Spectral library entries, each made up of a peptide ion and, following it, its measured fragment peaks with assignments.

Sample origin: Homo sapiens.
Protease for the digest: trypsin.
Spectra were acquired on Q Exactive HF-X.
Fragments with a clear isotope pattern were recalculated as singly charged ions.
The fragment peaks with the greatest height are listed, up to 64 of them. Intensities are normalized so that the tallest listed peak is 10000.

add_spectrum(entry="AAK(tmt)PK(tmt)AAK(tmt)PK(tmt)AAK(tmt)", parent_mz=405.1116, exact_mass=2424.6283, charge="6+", ions=[(112.087, 150), (115.087, 845, "a2"), (136.076, 1105), (143.082, 520, "b2"), (157.126, 116), (173.150, 154), (175.119, 771), (186.153, 163), (188.160, 100), (214.165, 105), (230.170, 4402, "intact tag"), (233.092, 119), (247.197, 103), (278.114, 139), (313.244, 298), (330.271, 521), (376.276, 188, "y1"), (386.260, 345), (472.345, 146, "a3"), (486.834, 308, "y5^2"), (500.340, 225, "b3"), (515.351, 217), (532.378, 104), (580.320, 105), (629.394, 404), (630.471, 104), (635.332, 104), (635.372, 110), (637.339, 139), (651.358, 164), (652.356, 724), (654.367, 417), (655.366, 576), (658.466, 190), (775.431, 218), (792.457, 528), (809.484, 10000), (830.586, 202), (857.598, 228, "y4-H2O"), (954.651, 168, "b5"), (1311.907, 147), (1315.874, 299), (1329.918, 104, "y6"), (1471.994, 515, "y8"), (1612.054, 228), (1617.070, 395), (1619.129, 186), (1674.134, 143), (1697.139, 148), (1771.186, 1769), (1829.254, 252, "y9"), (1926.304, 2229, "y10")])
Confidence: 99%